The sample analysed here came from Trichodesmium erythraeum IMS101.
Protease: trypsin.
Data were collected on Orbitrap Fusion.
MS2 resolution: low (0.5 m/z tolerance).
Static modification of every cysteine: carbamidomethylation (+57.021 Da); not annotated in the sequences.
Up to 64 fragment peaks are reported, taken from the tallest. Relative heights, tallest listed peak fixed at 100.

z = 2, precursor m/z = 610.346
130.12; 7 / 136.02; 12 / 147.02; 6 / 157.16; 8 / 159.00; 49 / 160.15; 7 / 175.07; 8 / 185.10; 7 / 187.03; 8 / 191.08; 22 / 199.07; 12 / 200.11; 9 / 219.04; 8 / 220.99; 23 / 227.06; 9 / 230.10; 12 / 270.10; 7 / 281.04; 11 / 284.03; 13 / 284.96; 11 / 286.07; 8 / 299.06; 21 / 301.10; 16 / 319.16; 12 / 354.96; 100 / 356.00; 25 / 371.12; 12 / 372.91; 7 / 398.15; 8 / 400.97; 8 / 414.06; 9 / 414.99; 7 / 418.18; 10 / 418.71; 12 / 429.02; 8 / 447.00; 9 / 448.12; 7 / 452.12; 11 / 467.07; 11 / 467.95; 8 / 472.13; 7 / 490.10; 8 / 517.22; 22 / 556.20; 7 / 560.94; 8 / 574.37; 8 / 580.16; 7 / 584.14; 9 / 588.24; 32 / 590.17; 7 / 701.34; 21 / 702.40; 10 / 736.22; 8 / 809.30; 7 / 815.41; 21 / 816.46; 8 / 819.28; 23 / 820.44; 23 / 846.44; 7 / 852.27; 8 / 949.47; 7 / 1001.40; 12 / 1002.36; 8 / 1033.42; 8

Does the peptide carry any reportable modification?
None to report.

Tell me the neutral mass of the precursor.
M = (m/z − 1.00728) × 2 = 1218.677 Da.

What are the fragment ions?
130.12: y1-NH3+
147.02: y1+
159.00: Imm-W
191.08: a2+
219.04: b2+
230.10: y2-H2O+
301.10: y3-H2O+
319.16: y3+
418.18: y4+
517.22: y5+
588.24: y6+
701.34: y7+
702.40: y7+ iso1
815.41: y8+
816.46: y8+ iso1
1001.40: y9+
1002.36: y9+ iso1

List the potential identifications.
#1 FAWNLAVVATK: confident